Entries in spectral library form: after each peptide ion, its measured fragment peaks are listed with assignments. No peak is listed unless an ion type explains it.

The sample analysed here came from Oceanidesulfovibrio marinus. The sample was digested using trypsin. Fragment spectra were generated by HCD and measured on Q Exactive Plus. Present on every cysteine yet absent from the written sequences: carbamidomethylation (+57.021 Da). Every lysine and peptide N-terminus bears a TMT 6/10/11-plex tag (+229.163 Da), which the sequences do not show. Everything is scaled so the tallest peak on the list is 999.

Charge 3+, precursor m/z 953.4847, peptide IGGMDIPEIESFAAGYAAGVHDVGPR
816.449 <999> b6
120.081 <368> imm F
1198.597 <337> y12
1042.545 <303> b8
703.366 <293> b5
227.103 <275> int(PE)
428.262 <262> y4
978.513 <239> y10
1269.634 <230> y13
469.229 <226> int(PEIE)
907.475 <220> y9
836.438 <218> y8
340.187 <168> int(IPE)
680.348 <143> y6
1340.672 <125> y14
1141.575 <121> y11
329.193 <118> y3
1155.629 <106> b9
1353.693 <104> b11-H2O
1284.675 <82> b10
136.076 <78> imm Y
543.288 <75> y5
230.170 <73> tag ion
556.261 <73> int(PEIES)
489.760 <69> y10++
599.802 <63> y12++
889.460 <63> y9-H2O
454.241 <59> y9++
635.320 <58> y13++
1371.704 <58> b11
343.254 <56> b1
571.291 <51> y11++
243.134 <50> int(EI)
199.108 <49> int(PE-CO)
235.108 <48> int(SF)
306.145 <44> int(SFA)
1487.738 <40> y15
418.722 <39> y8++
340.677 <37> y6++
779.415 <36> y7
110.071 <35> imm H
670.837 <33> y14++
292.129 <33> int(AGY)
1574.774 <32> y16
788.457 <30> a6
Chance of being right: 0.99